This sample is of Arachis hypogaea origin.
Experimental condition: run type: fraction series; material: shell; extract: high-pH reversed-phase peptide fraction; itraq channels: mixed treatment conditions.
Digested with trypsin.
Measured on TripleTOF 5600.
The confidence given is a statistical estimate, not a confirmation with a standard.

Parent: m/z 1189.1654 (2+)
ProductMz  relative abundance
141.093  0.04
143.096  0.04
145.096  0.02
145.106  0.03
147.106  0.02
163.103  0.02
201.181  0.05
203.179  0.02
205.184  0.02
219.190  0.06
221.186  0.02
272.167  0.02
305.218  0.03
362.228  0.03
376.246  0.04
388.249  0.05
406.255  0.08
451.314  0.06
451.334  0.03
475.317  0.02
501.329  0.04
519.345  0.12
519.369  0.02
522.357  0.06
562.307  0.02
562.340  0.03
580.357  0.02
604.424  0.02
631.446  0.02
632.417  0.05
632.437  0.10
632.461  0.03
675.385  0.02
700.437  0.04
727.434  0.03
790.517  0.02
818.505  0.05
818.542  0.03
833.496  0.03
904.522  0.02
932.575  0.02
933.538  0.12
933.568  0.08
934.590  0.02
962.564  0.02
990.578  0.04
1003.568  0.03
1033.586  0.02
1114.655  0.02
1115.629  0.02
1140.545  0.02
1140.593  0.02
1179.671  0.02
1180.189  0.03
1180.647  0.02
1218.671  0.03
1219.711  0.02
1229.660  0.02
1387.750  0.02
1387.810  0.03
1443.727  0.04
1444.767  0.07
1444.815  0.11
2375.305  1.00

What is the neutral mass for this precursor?
2376.316 Da = 2 × (m/z − 1.00728).

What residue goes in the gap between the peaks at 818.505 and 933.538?
The peaks are 115.033 apart, matching asparagine (N) with deamidation with residue mass 115.027.

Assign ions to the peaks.
b1 406.26, y1 451.31, b2-H2O 501.33, b2 519.35, y2-H2O 562.34, y2 580.36, a3 604.42, b3 632.44, y3 727.43, a4 790.52, b4 818.51, b5 933.54, p-NH3++ 1180.65, b8 1218.67, y9 1387.75, y10 1444.77

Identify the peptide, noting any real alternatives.
- [iTRAQ8plex]-TIIWN[Deamidated]GPMGVFEFEK[iTRAQ8plex], probability 99%

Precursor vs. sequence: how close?
That is an error of +21.6 ppm, since the calculated m/z is 1189.1397.

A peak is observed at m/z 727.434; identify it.
The ion at m/z 727.434 is y3, corresponding to the last 3 residues (FEK), charge 1+.

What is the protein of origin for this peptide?
Phosphoglycerate kinase (Ahy_B08g090732, A0A444Y0J8), residues 344 to 358 (not unique: other genes encoding it, 1).

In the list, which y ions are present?
y1, y2, y3, y9 and y10.